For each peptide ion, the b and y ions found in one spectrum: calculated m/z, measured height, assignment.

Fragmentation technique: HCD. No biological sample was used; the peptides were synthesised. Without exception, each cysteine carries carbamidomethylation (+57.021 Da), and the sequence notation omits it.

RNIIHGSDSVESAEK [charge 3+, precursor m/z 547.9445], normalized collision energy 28
* 147.113:30 <y(1)>
* 317.693:90 <b(5)^2>
* 346.204:40 <b(6)^2>
* 384.235:20 <b(3)>
* 389.720:30 <b(7)^2>
* 434.225:20 <y(4)>
* 447.233:50 <b(8)^2>
* 490.749:30 <b(9)^2>
* 497.319:100 <b(4)>
* 540.283:10 <b(10)^2>
* 563.267:20 <y(5)>
* 573.257:40 <y(11)^2>
* 604.805:40 <b(11)^2>
* 634.378:20 <b(5)>
* 648.321:20 <b(12)^2>
* 748.360:20 <b(14)^2>
* 749.368:20 <y(7)>
* 864.395:10 <y(8)>
* 951.427:20 <y(9)>
* 1008.448:50 <y(10)>

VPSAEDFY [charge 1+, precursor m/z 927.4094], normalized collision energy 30
* 197.128:54 <b(2)>
* 284.160:40 <b(3)>
* 329.150:30 <y(2)>
* 355.198:37 <b(4)>
* 484.240:50 <b(5)>
* 599.267:100 <b(6)>
* 746.336:21 <b(7)>
* 828.341:70 <y(7)>

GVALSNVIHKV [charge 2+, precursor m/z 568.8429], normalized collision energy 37
* 157.097:100 <b(2)>
* 228.134:93 <b(3)>
* 246.181:36 <y(2)>
* 341.218:2 <b(4)>
* 383.240:88 <y(3)>
* 398.737:4 <y(7)^2>
* 455.279:5 <y(8)^2>
* 490.798:2 <y(9)^2>
* 496.324:20 <y(4)>
* 595.393:8 <y(5)>
* 641.362:2 <b(7)>
* 709.436:13 <y(6)>
* 796.468:58 <y(7)>
* 909.552:17 <y(8)>
* 980.589:26 <y(9)>

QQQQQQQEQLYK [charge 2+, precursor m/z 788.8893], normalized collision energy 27
* 147.113:44 <y(1)>
* 257.124:70 <b(2)>
* 310.176:100 <y(2)>
* 385.183:34 <b(3)>
* 423.260:42 <y(3)>
* 513.242:14 <b(4)>
* 551.319:38 <y(4)>
* 680.361:48 <y(5)>
* 808.420:37 <y(6)>
* 936.479:45 <y(7)>
* 1064.537:41 <y(8)>
* 1192.596:29 <y(9)>
* 1320.654:37 <y(10)>

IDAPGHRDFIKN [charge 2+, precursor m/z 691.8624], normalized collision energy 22
* 133.061:2 <y(1)>
* 229.118:4 <b(2)>
* 261.156:11 <y(2)>
* 300.155:2 <b(3)>
* 374.240:2 <y(3)>
* 505.246:2 <b(9)^2>
* 521.308:4 <y(4)>
* 542.288:24 <y(9)^2>
* 561.788:9 <b(10)^2>
* 577.807:100 <y(10)^2>
* 591.289:1 <b(6)>
* 625.836:73 <b(11)^2>
* 635.320:5 <y(11)^2>
* 792.436:1 <y(6)>
* 862.417:3 <b(8)>
* 929.495:1 <y(7)>
* 1009.485:2 <b(9)>
* 1083.569:2 <y(9)>
* 1122.569:11 <b(10)>

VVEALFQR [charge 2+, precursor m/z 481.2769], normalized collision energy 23
* 175.119:4 <y(1)>
* 199.144:41 <b(2)>
* 303.178:5 <y(2)>
* 328.187:8 <b(3)>
* 382.208:3 <y(6)^2>
* 399.224:7 <b(4)>
* 431.743:6 <y(7)^2>
* 450.246:18 <y(3)>
* 512.308:4 <b(5)>
* 563.330:13 <y(4)>
* 634.367:24 <y(5)>
* 763.410:100 <y(6)>
* 862.478:7 <y(7)>

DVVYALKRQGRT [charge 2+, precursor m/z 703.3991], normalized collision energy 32
* 215.103:45 <b(2)>
* 314.171:32 <b(3)>
* 333.188:5 <y(3)>
* 461.247:9 <y(4)>
* 465.286:4 <y(8)^2>
* 477.234:8 <b(4)>
* 546.817:5 <y(9)^2>
* 548.271:8 <b(5)>
* 596.352:11 <y(10)^2>
* 643.870:77 <b(11)^2>
* 645.886:100 <y(11)^2>
* 745.443:4 <y(6)>
* 929.564:7 <y(8)>
* 945.552:4 <b(8)>
* 1092.627:6 <y(9)>
* 1130.632:5 <b(10)>

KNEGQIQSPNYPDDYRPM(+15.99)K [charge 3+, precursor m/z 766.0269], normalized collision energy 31
* 147.113:6 <y(1)>
* 243.145:5 <b(2)>
* 355.686:8 <y(5)^2>
* 372.188:5 <b(3)>
* 391.201:14 <y(3)>
* 443.225:5 <b(8)^2>
* 519.240:53 <y(8)^2>
* 557.268:24 <b(5)>
* 600.771:15 <y(9)^2>
* 630.304:9 <b(11)^2>
* 670.352:29 <b(6)>
* 706.319:15 <y(11)^2>
* 710.365:25 <y(5)>
* 749.835:4 <y(12)^2>
* 798.410:18 <b(7)>
* 825.392:18 <y(6)>
* 870.406:5 <y(14)^2>
* 885.442:30 <b(8)>
* 940.419:12 <y(7)>
* 1037.472:100 <y(8)>
* 1096.538:32 <b(10)>
* 1200.535:9 <y(9)>
* 1259.601:10 <b(11)>
* 1314.578:4 <y(10)>
* 1411.631:5 <y(11)>

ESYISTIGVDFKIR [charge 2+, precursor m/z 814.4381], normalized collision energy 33
* 175.119:31 <y(1)>
* 217.082:13 <b(2)>
* 288.203:13 <y(2)>
* 380.145:34 <b(3)>
* 474.287:9 <y(8)^2>
* 493.229:9 <b(4)>
* 563.366:25 <y(4)>
* 678.393:18 <y(5)>
* 777.462:9 <y(6)>
* 834.483:93 <y(7)>
* 947.567:34 <y(8)>
* 1048.615:30 <y(9)>
* 1135.647:100 <y(10)>
* 1248.731:16 <y(11)>